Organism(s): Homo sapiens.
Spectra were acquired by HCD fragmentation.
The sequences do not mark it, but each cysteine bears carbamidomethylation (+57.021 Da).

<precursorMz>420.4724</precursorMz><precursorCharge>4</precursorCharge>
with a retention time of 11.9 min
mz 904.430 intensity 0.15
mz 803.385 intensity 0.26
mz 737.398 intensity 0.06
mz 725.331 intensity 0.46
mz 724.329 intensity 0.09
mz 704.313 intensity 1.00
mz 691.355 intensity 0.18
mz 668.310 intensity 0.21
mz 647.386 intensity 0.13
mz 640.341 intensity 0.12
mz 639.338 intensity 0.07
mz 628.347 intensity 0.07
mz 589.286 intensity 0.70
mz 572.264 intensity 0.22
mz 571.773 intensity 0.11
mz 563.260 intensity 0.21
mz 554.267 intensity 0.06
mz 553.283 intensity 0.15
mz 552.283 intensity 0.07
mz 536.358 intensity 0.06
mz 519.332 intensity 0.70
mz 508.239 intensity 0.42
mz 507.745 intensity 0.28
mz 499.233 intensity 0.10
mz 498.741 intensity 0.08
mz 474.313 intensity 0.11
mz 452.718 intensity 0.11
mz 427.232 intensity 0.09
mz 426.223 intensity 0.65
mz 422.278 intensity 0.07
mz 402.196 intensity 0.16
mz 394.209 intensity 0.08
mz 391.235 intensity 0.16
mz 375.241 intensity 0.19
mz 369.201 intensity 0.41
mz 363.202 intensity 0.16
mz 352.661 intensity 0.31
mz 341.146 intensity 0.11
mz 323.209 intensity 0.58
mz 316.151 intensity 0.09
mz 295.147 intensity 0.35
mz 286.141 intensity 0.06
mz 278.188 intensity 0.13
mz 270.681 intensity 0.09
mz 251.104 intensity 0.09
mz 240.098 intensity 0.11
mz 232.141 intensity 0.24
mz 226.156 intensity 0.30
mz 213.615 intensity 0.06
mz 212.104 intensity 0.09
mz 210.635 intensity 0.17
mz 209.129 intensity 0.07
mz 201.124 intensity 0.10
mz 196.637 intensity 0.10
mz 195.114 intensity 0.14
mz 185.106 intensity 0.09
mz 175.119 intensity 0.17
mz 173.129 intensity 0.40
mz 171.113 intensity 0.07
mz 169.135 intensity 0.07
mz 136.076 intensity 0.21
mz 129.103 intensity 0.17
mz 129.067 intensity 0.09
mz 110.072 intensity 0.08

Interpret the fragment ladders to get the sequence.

The precursor is at m/z 420.4724, its charge is 4+, and its neutral mass is 1677.860 Da.

y-ion ladder, read starting at the C-terminus, from H2O plus a proton (19.018):
y1 175.119: +156.101 = R
y2 232.141: +57.022 = G
y3 369.201: +137.060 = H
y4 426.223: +57.022 = G
y5 589.286: +163.063 = Y
y6 704.313: +115.027 = D
y7 803.385: +99.072 = V
y8 904.430: +101.045 = T
How far from the last y ion to MH+? 774.44 = a gap (residues unknown)

b series read N-terminus first; origin at a proton (1.007):
b2 226.156: +225.149 = possibly K + P
b3 323.209: +97.053 = P
b5 519.332: +196.123 = possibly P + V
b6 647.386: +128.054 = Q

Across the two ladders, b 647.386 to the complement of y 904.430: 128.06 = Q

That gives [225.149 Da]P[196.123 Da]QQTVDYGHGR; these steps do not settle the rest.

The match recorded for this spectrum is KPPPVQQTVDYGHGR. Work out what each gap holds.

The gap of 225.149 is KP, calculated 225.148.
The gap of 196.123 is PV, calculated 196.121.
Whole peptide: calculated 1677.859 Da, measured 1677.860.

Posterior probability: 0.99
Peak annotations: 175.119 y1 +R, 232.141 y2 +G, 369.201 y3 +H, 185.106 y3^2+, 426.223 y4 +G, 213.615 y4^2+, 589.286 y5 +Y, 295.147 y5^2+, 704.313 y6 +D, 352.661 y6^2+, 803.385 y7 +V, 402.196 y7^2+, 904.430 y8 +T, 452.718 y8^2+, 226.156 b2 +KP, 323.209 b3 +P, 210.635 b4^2+ +P, 519.332 b5 +V, 647.386 b6 +Q, 572.264 y5-NH3, 507.745 y9-H2O^2+, 508.239 y9-NH3^2+, 571.773 y10-H2O^2+, 209.129 b2-NH3, 173.129 internal TV-CO, 195.114 internal PP, 201.124 internal TV, 316.151 internal TVD, 391.235 internal PPPV, 110.072 Imm-H, 136.076 Imm-Y